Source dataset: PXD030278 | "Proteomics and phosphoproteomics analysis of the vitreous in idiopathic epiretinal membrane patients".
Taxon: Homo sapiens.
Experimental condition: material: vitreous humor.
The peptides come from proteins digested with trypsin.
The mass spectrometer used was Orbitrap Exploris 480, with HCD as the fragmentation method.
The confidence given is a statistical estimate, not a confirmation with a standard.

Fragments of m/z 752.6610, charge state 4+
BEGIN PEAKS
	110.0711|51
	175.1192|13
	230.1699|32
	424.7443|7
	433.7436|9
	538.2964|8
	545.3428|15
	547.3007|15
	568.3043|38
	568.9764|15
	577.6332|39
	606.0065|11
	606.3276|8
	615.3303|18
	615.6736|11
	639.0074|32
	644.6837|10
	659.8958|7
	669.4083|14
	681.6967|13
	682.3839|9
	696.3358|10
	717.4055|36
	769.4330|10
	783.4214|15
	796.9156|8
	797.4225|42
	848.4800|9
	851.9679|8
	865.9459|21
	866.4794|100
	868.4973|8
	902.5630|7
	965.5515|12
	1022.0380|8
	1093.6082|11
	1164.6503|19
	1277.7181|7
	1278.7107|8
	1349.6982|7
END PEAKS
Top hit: [TMT6plex]-KPVDEYK[TMT6plex]DC[Carbamidomethyl]HLAQVPSHTVVAR
Conf.: moderate, 70%
Other candidates: K[TMT6plex]PVDEYK[TMT6plex]DC[Carbamidomethyl]HLAQVPSHTVVAR, very low, 25%
Protein: Serotransferrin (TF, P02787)
Protein's organism: Homo sapiens
Fragment assignments for the first candidate: 110.07 -> immonium H, 175.12 -> y1, 230.17 -> tag ion, 424.74 -> y8-H2O++, 433.74 -> y8++, 538.30 -> y10-H2O++, 545.34 -> y5, 547.30 -> y10++, 577.63 -> b10+++, 615.33 -> b11+++, 639.01 -> b12+++, 659.90 -> b7++, 669.41 -> b4, 681.70 -> b13+++, 717.41 -> b8++, 769.43 -> y7, 797.42 -> b9++, 848.48 -> y8-H2O, 865.95 -> b10++, 866.48 -> y8, 965.55 -> y9, 1022.04 -> b13++, 1093.61 -> y10, 1164.65 -> y11, 1277.72 -> y12, 1278.71 -> y12 13C